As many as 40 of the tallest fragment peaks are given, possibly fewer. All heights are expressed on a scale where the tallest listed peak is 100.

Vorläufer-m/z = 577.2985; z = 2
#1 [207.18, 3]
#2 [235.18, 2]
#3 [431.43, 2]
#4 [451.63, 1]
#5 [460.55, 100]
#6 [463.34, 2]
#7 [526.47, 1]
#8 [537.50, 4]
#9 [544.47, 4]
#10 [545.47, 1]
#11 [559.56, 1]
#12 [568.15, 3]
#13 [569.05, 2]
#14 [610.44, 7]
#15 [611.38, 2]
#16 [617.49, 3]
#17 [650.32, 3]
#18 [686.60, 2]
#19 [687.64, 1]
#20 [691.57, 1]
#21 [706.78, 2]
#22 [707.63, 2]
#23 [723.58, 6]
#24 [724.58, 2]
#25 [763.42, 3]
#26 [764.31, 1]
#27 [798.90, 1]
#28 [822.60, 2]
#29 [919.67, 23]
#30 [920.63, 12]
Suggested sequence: SFPVLFDNSK
Conf.: 99%
Mods: none
Chemical formula: C54H80N12O16
Explained intensity: 84%
Backbone bonds with an ion: 5 of 9
Measured neutral mass: 1152.582 Da
Order not fixed by the main ion series: S1-F2, P3-V4, D7-N8, S9-K10
Assigned peaks:
| m/z | ion |
|---|---|
| 207.18 | a2 |
| 235.18 | b2 |
| 460.55 | y8^2 |
| 463.34 | y4 |
| 526.47 | b5-H2O |
| 544.47 | b5 |
| 545.47 | b5 iso1 |
| 610.44 | y5 |
| 611.38 | y5 iso1 |
| 691.57 | b6 |
| 723.58 | y6 |
| 724.58 | y6 iso1 |
| 919.67 | y8 |
| 920.63 | b8 |

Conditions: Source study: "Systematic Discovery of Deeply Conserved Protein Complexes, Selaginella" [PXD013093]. Organism of origin: Selaginella moellendorffii. Conditions of this sample: run type: fraction series; material: green tissue; extract: native protein extract, size exclusion chromatography; fraction: SEC fraction 20. Protease: trypsin. Instrument for these spectra: Orbitrap Fusion Lumos. Fragment m/z values are accurate only to about 0.5.